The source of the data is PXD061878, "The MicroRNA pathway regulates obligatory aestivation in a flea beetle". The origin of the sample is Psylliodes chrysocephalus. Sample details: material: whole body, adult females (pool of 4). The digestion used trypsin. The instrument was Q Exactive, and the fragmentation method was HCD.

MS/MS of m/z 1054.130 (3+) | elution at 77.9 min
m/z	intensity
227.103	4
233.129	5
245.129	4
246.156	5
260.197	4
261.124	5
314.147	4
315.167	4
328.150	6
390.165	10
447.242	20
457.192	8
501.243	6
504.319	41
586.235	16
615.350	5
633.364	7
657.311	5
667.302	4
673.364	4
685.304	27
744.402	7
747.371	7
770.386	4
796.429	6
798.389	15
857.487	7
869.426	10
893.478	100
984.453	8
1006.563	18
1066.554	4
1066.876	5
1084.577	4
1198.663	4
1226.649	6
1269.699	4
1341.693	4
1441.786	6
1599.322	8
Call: PETEEVLADC[Carbamidomethyl]MGQEDDDGYIPYEPFLK
Confidence: very strong
Formula: C138H202N30O51S2
Calculated monoisotopic mass: 3159.3577 Da
Source protein: Myosin light chain alkali (PSYICH_LOCUS12988, A0A9P0GK47)
Taxon: Psylliodes chrysocephalus
Order taken from the database: P1-E2, C10-D17, G18-Y19, P24-F25, L26-K27
Labelled peaks: y2 +LK (260.20) | y4 +PF (504.32) | y5 +E (633.36) | y6 +Y (796.43) | y7 +P (893.48) | y7^2 (447.24) | y8 +I (1006.56) | y10 +GY (1226.65) | b2 +PE (227.10) | b3 +T (328.15) | b4 +E (457.19) | b5 +E (586.24) | b6 +V (685.30) | b7 +L (798.39) | b8 +A (869.43) | b9 +D (984.45) | y5-H2O (615.35) | a6 (657.31) | int. PY-CO (233.13) | int. PF (245.13) | int. PY (261.12) | int. PYE (390.17) | int. PYEPFL (747.37)